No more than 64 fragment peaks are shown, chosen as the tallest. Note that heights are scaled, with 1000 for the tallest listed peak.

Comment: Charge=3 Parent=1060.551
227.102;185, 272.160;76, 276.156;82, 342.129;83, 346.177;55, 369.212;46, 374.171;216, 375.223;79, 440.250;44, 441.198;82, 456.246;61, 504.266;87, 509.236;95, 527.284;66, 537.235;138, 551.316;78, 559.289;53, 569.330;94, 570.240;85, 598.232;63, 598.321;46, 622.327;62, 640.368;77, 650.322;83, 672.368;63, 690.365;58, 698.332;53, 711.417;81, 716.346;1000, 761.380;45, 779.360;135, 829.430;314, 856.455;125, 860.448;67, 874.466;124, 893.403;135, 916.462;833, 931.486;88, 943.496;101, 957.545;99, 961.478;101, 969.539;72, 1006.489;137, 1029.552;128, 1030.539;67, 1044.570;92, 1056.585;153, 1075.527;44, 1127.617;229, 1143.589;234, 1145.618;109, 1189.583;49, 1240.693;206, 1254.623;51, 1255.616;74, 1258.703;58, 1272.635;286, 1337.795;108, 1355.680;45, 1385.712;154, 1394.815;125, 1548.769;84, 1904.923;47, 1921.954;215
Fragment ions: y2 276.156 | y3 375.223 | y4 504.266 | y6 716.346 | y7 829.430 | y8 916.462 | y9 1029.552 | y10 1143.589 | y11 1272.635 | y12 1385.712 | y13 1548.769 | y16 1921.954 | y16 2+ 961.478 | y24 2+ 1355.680 | b3 272.160 | b4 369.212 | b6 569.330 | b7 640.368 | b9 874.466 | b10 931.486 | b11 1044.570 | b12 1145.618 | b13 1258.703 | y6-H2O 698.332 | y11-H2O 1254.623 | y11-NH3 1255.616 | y16-NH3 1904.923 | b6-H2O 551.316 | b9-H2O 856.455 | b12-H2O 1127.617 | b13-H2O 1240.693 | PE internal 227.102 | PDE internal 342.129 | PEF internal 374.171 | PTVAA internal 440.250 | PDEV internal 441.198 | PEFY internal 537.235 | PDEVE internal 570.240 | PEFYI internal 650.322 | PEFYIE internal 779.360
What it could be:
#1 AISPTVAAYGLTIPEFYIENISLPDEVEK (confidence 99%)
Share of listed intensity explained: 77%
Cleavages seen: 21 of 28
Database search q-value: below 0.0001
From protein: Antifreeze protein, type I (Pden_2948, A1B688)
Position in protein: 198-226
Taxon: Paracoccus denitrificans

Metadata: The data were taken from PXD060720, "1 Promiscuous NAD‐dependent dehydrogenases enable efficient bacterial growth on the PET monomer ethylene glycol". This one is from Paracoccus denitrificans SD1. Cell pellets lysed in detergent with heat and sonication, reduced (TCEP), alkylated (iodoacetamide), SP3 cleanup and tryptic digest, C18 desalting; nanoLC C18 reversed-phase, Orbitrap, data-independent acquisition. Experimental condition: material: cells. Digested with trypsin. Instrument: Orbitrap Exploris 480, HCD.